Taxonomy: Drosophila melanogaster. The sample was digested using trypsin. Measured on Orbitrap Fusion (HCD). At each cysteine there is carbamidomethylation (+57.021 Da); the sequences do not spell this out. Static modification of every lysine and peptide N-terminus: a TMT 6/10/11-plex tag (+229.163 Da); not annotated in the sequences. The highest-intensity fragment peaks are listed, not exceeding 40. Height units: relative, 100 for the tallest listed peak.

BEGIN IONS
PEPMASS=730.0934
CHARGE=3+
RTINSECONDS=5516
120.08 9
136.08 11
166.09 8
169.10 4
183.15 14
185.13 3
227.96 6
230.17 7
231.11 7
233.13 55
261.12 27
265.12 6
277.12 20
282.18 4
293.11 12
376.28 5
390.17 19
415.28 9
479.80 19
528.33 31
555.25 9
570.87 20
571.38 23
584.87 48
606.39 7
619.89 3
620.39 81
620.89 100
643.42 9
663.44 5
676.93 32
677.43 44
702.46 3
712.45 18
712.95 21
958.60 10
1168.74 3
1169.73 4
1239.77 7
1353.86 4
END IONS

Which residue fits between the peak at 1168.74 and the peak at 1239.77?
The observed gap, 71.03, agrees with the residue mass of alanine (A), 71.04.

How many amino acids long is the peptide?
15 residues.

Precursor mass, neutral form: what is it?
2187.258 Da, where the mass equals 3 times (m/z − 1.00728).

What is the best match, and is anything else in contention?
{"KLEEPIALAPIPYEF": 0.99}

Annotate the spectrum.
120.08,immonium F
136.08,immonium Y
166.09,y1
169.10,int. AP
185.13,int. IA
230.17,whole tag
233.13,int. PY-CO
261.12,int. PY
265.12,int. YE-CO
277.12,y2-H2O
282.18,int. PIA
293.11,int. YE
390.17,int. PYE
415.28,b3^2
479.80,b4^2
528.33,b5^2
555.25,y4
584.87,b6^2
620.39,b7^2
620.89,b7^2 M+1
676.93,b8^2
677.43,b8^2 M+1
712.45,b9^2
712.95,b9^2 M+1
958.60,b4
1168.74,b6
1169.73,b6 M+1
1239.77,b7

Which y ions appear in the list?
y1 and y4.

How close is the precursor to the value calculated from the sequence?
The error is -0.6 ppm, given a calculated m/z of 730.0938.

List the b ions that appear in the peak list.
b3, b4, b5, b6, b7, b8 and b9.